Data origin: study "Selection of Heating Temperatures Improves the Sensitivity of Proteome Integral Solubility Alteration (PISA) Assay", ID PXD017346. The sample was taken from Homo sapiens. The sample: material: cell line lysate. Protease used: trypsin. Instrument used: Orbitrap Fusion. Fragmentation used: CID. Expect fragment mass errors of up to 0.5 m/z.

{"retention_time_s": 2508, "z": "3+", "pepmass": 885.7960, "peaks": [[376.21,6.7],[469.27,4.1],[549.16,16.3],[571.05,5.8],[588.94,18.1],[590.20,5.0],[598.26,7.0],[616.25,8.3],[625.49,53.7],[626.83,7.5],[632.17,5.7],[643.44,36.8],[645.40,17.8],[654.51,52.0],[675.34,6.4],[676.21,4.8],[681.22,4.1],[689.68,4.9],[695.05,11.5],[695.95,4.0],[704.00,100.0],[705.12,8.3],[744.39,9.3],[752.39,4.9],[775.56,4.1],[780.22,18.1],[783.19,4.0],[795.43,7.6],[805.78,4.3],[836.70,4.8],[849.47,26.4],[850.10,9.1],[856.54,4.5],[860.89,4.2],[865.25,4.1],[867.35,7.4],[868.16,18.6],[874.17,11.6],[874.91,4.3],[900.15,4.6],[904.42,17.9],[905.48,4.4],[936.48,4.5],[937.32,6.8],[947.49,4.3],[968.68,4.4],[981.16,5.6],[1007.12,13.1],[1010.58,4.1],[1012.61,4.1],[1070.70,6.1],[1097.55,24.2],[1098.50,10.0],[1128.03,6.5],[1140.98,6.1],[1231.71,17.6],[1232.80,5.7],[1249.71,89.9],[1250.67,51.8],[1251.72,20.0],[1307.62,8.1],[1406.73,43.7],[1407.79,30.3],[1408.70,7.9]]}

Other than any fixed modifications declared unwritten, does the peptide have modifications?
Yes. Present: a TMT 6/10/11-plex tag on the N-terminus, carbamidomethylation on C15 and a TMT 6/10/11-plex tag on K20.

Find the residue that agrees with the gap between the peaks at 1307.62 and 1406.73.
They sit 99.11 apart, and that matches valine (V) (residue mass 99.07).

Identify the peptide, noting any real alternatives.
[TMT6plex]-SDAEYTNSPLVPTFC[Carbamidomethyl]TPGLK[TMT6plex]
Estimated confidence: firm

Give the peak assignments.
376.21,y1
625.49,y4-H2O or y9^2
643.44,y4
645.40,b10-H2O^2
654.51,b10^2
695.05,b11-H2O^2
704.00,b11^2
744.39,y5
752.39,b12^2
780.22,y12^2
795.43,b5
904.42,y6
905.48,y6 M+1
947.49,b15-H2O^2
1007.12,b16^2
1010.58,b7
1012.61,y16^2
1097.55,b8
1098.50,b8 M+1
1231.71,y9-H2O
1232.80,y9-H2O M+1
1249.71,y9
1250.67,y9 M+1
1307.62,b10
1406.73,b11
1407.79,b11 M+1